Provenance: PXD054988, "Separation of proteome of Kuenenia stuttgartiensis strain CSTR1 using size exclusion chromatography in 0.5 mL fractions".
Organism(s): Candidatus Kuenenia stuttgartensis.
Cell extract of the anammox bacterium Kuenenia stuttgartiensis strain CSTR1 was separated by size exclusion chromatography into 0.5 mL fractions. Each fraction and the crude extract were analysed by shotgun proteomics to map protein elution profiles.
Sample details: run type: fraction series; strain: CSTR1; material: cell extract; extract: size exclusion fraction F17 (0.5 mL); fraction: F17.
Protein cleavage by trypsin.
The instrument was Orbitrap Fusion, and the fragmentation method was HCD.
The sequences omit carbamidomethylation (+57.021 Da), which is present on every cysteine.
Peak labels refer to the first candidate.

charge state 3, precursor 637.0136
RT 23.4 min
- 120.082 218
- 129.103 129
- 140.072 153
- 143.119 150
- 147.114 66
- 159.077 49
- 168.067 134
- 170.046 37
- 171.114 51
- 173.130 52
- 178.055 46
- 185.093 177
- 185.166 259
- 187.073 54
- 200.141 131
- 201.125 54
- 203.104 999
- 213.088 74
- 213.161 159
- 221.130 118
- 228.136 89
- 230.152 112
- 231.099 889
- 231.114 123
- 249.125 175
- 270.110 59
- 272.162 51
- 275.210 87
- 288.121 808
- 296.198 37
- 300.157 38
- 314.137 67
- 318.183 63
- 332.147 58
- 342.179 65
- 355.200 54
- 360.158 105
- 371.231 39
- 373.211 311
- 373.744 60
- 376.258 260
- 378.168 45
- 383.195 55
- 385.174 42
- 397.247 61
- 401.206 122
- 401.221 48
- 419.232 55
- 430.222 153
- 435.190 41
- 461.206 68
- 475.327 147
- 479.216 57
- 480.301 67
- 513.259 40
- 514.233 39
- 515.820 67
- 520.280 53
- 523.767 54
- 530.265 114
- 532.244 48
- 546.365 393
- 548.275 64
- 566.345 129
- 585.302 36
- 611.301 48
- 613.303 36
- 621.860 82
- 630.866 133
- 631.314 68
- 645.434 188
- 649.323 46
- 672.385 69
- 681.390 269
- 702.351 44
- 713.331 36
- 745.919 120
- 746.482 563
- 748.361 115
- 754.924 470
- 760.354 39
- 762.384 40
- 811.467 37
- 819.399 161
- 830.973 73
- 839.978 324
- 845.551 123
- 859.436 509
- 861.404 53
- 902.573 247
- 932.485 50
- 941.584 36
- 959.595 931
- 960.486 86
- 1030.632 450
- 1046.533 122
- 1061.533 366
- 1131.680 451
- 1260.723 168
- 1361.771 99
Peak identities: 147.114 y1+; 275.210 y2+; 376.258 y3+; 475.327 y4+; 546.365 y5+; 645.434 y6+; 746.482 y7+; 373.744 y7++; 845.551 y8+; 902.573 y9+; 959.595 y10+; 480.301 y10++; 1030.632 y11+; 515.820 y11++; 1131.680 y12+; 566.345 y12++; 1260.723 y13+; 630.866 y13++; 1361.771 y14+; 681.390 y14++; 754.924 y15++; 811.467 y16++; 839.978 y17++; 231.099 b2+; 288.121 b3+; 401.206 b4+; 548.275 b5+; 649.323 b6+; 129.103 y1-H2O+; 941.584 y10-H2O+; 621.860 y13-H2O++; 672.385 y14-H2O++; 745.919 y15-H2O++; 830.973 y17-H2O++; 213.088 b2-H2O+; 270.110 b3-H2O+; 383.195 b4-H2O+; 530.265 b5-H2O+; 631.314 b6-H2O+; 760.354 b7-H2O+; 861.404 b8-H2O+; 203.104 a2+; 373.211 a4+; 520.280 a5+; 143.119 int GI-CO; 159.077 int EG-CO; 171.114 int GI; 173.130 int VT-CO; 187.073 int EG; 201.125 int VT; 221.130 int FT-CO; 230.152 int TK; 231.114 int FT-H2O; 249.125 int FT; 272.162 int TVA; 300.157 int EGI; 314.137 int TET-H2O; 318.183 int GIF; 332.147 int TET; 360.158 int FTE-H2O; 371.231 int VTVA; 378.168 int FTE; 419.232 int GIFT; 479.216 int FTET; 120.082 imm(F)
Top candidate: TEGIFTETAGGVTVAVTKK
Estimated confidence: 99%
Molecular formula: C84H141N21O29
Theoretical neutral mass: 1908.0204 Da
Matched intensity: 77%
Bonds covered: 17 of 18
Organism: Kuenenia stuttgartiensis
Observed mass: 1908.019 Da